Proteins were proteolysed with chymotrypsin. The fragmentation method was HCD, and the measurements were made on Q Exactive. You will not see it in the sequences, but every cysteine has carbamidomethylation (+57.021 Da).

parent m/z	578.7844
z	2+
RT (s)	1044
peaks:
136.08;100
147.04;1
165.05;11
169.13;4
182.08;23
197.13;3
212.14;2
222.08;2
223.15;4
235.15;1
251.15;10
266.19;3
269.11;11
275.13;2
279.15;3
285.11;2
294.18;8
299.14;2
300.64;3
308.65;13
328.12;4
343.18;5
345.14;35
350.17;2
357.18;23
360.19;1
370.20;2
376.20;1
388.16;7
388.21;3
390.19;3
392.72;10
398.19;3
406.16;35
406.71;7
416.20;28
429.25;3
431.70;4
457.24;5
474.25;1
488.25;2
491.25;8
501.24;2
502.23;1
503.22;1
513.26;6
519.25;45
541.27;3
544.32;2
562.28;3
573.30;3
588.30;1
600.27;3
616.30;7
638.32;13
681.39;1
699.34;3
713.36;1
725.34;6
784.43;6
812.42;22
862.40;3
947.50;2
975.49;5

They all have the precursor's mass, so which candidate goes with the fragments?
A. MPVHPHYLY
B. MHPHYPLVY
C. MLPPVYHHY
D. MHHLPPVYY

D - MHHLPPVYY. b and y ions matched to peaks: 9 for A, 6 for B, 4 for C and 14 for D.

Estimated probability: 99%
Peak identities:
m/z 182.08: y1
m/z 345.14: y2
m/z 541.27: y4
m/z 638.32: y5
m/z 269.11: b2
m/z 406.16: b3
m/z 519.25: b4
m/z 616.30: b5
m/z 308.65: b5++
m/z 357.18: b6++
m/z 812.42: b7
m/z 406.71: b7++
m/z 975.49: b8
m/z 488.25: b8++
m/z 388.16: b3-H2O
m/z 501.24: b4-H2O
m/z 491.25: a4
m/z 784.43: a7
m/z 169.13: int PV-CO
m/z 197.13: int PV
m/z 223.15: int HL-CO
m/z 251.15: int HL
m/z 275.13: int HH
m/z 294.18: int PPV
m/z 360.19: int PVY
m/z 388.21: int HHL
m/z 457.24: int PPVY
m/z 136.08: imm(Y)